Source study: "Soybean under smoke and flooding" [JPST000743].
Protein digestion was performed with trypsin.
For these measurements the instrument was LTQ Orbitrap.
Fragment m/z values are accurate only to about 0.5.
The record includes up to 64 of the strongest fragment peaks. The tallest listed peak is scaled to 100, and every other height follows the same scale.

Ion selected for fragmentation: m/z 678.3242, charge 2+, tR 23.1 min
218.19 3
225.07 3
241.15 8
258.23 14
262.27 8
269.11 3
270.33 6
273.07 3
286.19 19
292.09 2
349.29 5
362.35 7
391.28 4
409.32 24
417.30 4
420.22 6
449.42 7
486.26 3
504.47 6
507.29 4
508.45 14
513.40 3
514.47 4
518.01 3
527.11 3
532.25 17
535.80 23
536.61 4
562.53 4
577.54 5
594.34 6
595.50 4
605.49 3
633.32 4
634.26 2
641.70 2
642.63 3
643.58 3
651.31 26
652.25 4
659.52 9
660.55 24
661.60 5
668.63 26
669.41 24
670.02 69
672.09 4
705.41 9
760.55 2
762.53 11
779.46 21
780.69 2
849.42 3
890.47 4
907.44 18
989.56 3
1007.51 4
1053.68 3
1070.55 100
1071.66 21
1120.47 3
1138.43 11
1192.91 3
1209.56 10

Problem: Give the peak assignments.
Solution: y2 +AK (218.19) | y3 +M (349.29) | y4 +A (420.22) | y5 +S (507.29) | y6 +S (594.34) | y7 +G (651.31) | y8 +Q (779.46) | y9 +Q (907.44) | y10 +Y (1070.55) | y10^2 (535.80) | b2 +WV (286.19) | b5 +YQQ (705.41) | b6 +G (762.53) | b7 +S (849.42) | b9 +SA (1007.51) | b10 +M (1138.43) | b11 +A (1209.56) | y7-H2O (633.32) | y9-NH3 (890.47) | b9-H2O (989.56) | b10-H2O (1120.47) | a2 (258.23) | y7 iso1 (652.25) | y10 iso1 (1071.66)

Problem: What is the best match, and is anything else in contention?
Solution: WVYQQGSSAMAK
Est. probability: 99%

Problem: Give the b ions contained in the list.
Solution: b2, b5, b6, b7, b9, b10 and b11.

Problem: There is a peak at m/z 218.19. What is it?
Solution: The peak at m/z 218.19 comes from y2, that is, the last 2 residues (AK), charge 1+.

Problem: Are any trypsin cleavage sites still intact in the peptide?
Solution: None were missed.